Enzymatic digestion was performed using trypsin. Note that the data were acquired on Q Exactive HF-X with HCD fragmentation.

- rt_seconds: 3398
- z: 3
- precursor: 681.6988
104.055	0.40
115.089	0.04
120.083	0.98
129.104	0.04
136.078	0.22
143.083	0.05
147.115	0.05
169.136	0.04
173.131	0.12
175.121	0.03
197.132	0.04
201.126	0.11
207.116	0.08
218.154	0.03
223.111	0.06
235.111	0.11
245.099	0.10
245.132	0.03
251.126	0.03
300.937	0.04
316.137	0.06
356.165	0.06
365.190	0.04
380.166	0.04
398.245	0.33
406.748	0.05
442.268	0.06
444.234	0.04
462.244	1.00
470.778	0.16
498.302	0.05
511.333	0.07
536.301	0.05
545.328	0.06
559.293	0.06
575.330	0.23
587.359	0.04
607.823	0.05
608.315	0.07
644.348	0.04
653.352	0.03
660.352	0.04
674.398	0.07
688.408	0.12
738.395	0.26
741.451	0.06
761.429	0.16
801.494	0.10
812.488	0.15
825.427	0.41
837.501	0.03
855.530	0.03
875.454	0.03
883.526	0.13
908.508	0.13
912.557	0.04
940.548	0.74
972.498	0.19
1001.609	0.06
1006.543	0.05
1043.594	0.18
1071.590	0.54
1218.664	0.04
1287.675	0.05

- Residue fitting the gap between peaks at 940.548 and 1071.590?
  The gap comes to 131.042. The residue that fits is methionine (M), residue mass 131.040.

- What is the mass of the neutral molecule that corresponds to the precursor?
  Applying (m/z − 1.00728) × 3 yields 2042.075 Da.

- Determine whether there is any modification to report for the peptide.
  Yes, report oxidation on M17.

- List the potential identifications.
  AGFIRPVAAGMFSYLPM(ox)AK (almost certain)

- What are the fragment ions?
  104.055: immonium M
115.089: internal AA-CO
120.083: immonium F
129.104: y1-H2O
136.078: immonium Y
143.083: internal AA
147.115: y1
169.136: internal PV-CO
197.132: internal PV
201.126: y2-NH3
207.116: internal FS-CO
218.154: y2
223.111: y4-NH3 2+
235.111: internal FS
245.099: internal PM(ox)
316.137: internal PM(ox)A
365.190: y3
398.245: y4-CH4SO
406.748: b8 2+
442.268: b9 2+
444.234: y4-H2O
462.244: y4
470.778: b10 2+
511.333: y5-CH4SO
536.301: b11 2+
545.328: b5
575.330: y5
644.348: b13-H2O 2+
653.352: b13 2+
674.398: y6-CH4SO
738.395: y6
741.451: b7
761.429: y7-CH4SO
812.488: b8
825.427: y7
855.530: a9
883.526: b9
912.557: a10
940.548: b10
972.498: y8
1043.594: a11
1071.590: b11
1218.664: b12
1287.675: b13-H2O

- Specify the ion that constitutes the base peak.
  The identity of the m/z 462.244 peak is y4: the last 4 residues (PMAK), charge 1+.

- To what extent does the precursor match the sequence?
  Error +12.9 ppm vs. calculated m/z 681.6900.

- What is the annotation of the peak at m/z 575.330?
  The identity of the m/z 575.330 peak is y5: the last 5 residues (LPMAK), charge 1+.